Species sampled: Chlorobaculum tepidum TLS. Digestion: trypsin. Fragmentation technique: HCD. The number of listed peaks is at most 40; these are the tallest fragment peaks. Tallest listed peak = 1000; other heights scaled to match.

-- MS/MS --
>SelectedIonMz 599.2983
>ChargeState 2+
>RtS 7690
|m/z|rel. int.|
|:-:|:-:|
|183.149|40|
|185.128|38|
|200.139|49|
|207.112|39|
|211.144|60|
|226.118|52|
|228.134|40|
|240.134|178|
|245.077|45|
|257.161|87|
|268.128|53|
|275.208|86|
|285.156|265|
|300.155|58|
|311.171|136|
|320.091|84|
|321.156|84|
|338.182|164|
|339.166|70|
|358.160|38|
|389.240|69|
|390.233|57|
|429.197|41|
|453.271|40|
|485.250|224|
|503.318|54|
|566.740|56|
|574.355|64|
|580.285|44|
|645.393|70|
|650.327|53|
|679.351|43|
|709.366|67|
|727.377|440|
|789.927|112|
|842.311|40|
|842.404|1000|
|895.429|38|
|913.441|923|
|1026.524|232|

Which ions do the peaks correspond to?
185.128: int LA
200.139: int NL-CO
228.134: int NL
245.077: int DE
257.161: a3
268.128: b3-NH3
285.156: b3
300.155: int LAD
321.156: y2-NH3
338.182: y2
339.166: b4-NH3
358.160: int DEL
429.197: int LADE
485.250: y3
709.366: y5-H2O
727.377: y5
842.404: y6
895.429: y7-H2O
913.441: y7
1026.524: y8

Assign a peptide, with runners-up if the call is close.
GNLADELFYR, 99%